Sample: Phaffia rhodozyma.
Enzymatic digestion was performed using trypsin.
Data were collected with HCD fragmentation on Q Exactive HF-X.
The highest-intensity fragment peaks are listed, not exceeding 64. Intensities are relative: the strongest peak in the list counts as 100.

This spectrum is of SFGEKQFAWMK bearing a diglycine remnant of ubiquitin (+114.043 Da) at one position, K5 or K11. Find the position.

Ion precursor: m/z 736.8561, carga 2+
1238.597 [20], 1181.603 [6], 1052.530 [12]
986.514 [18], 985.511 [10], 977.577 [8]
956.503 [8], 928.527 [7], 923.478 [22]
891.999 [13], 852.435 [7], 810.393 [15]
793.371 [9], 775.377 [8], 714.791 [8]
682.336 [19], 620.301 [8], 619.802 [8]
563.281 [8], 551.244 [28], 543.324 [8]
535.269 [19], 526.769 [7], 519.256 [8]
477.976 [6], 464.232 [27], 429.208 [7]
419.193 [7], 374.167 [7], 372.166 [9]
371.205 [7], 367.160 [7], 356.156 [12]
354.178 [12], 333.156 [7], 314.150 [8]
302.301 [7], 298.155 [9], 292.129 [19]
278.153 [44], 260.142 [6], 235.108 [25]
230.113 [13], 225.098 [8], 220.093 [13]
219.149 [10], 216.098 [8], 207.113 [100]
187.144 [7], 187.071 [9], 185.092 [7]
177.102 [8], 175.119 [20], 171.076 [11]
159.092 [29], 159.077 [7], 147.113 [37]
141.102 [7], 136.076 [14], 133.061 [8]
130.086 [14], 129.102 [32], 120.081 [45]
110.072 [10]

y1 at 147.113, y2 at 278.153 and y3 at 464.232 will fit K5 but will not fit K11. The site is K5, that is, SFGEK[GG]QFAWMK.

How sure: almost certain
Matched peaks: 120.08 (imm(F)), 129.10 (y1-H2O), 130.09 (y1-NH3), 147.11 (y1), 159.08 (GE-CO internal), 159.09 (imm(W)), 187.07 (GE internal), 207.11 (a2), 235.11 (b2), 260.14 (y2-H2O), 278.15 (y2), 292.13 (b3), 333.16 (y5-NH3^2+), 371.21 (K[GG]Q internal), 429.21 (GEK[GG] internal), 464.23 (y3), 526.77 (y7^2+), 535.27 (y4), 619.80 (y9^2+), 620.30 (y9^2+ isotope), 682.34 (y5), 793.37 (y6-NH3), 810.39 (y6), 1052.53 (y7), 1238.60 (y9)